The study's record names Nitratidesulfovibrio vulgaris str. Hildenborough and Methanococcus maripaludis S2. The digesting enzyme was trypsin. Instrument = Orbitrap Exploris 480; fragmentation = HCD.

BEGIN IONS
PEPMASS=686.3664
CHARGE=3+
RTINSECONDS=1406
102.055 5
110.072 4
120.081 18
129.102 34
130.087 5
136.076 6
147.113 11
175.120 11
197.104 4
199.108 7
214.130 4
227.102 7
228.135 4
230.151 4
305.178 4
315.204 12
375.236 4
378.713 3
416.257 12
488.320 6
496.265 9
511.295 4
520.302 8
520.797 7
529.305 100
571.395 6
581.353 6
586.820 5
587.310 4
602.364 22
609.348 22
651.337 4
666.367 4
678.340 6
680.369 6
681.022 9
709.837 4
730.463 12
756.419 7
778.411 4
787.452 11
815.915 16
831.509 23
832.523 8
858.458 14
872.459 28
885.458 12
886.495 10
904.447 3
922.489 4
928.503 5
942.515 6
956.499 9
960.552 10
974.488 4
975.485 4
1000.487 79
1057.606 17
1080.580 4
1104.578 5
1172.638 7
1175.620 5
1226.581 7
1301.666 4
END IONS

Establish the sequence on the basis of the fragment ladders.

Precursor neutral mass is 2056.077 Da (m/z 686.3664, charge state 3+).

y ions read from the C-terminal end; the starting point is water plus a proton (19.018):
y1 175.120: +156.102 = R
y3 375.236: +200.116 = a gap that fits L/I + S, or T + V (order open)
y4 488.320: +113.084 = L/I
y5 602.364: +114.044 = N
y6 730.463: +128.099 = K
y7 831.509: +101.046 = T
y8 960.552: +129.043 = E
y9 1057.606: +97.054 = P
y10 1172.638: +115.032 = D
y11 1301.666: +129.028 = E
Subtract the last y ion from the whole peptide (MH+): 755.42 = residues left unassigned

b ions read from the N-terminal end; the starting point is a proton (1.007):
b2 214.130: +213.123 = a gap that fits G + R, or N + V (order open)
b? 496.265: +282.135 = residues left unassigned
b? 609.348: +113.083 = L/I
b? 756.419: +147.071 = F
b? 885.458: +129.039 = E
b? 1000.487: +115.029 = D
b? 1226.581: +226.094 = a gap that fits E + P (order open)

The steps fix {213.123}{282.135}LFEDPETKNL{200.116}R, where a mass stands for residues that they leave open. L stands for leucine or isoleucine, which have the same mass.

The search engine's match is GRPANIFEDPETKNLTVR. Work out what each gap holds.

Gap 213.123 -> GR (213.123)
Gap 282.135 -> PAN (282.133)
Gap 200.116 -> TV (200.116)
Its calculated mass is 2056.070 Da, and the precursor gives 2056.077.

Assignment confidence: confident
Peak identities: 102.055 [imm E], 120.081 [imm F], 175.120 [y1], 197.104 [b2-NH3], 199.108 [int. PE-CO], 214.130 [b2], 227.102 [int. PE], 228.135 [int. NI], 230.151 [int. TK], 305.178 [b6 2+], 375.236 [y3], 378.713 [b7 2+], 416.257 [y7 2+], 488.320 [y4], 496.265 [b5], 520.302 [y9-H2O 2+], 520.797 [y9-NH3 2+], 529.305 [y9 2+], 581.353 [a6], 586.820 [y10 2+], 602.364 [y5], 609.348 [b6], 651.337 [y11 2+], 680.369 [parent-H2O 3+], 730.463 [y6], 756.419 [b7], 831.509 [y7], 885.458 [b8], 922.489 [y16 2+], 960.552 [y8], 1000.487 [b9], 1057.606 [y9], 1172.638 [y10], 1226.581 [b11], 1301.666 [y11]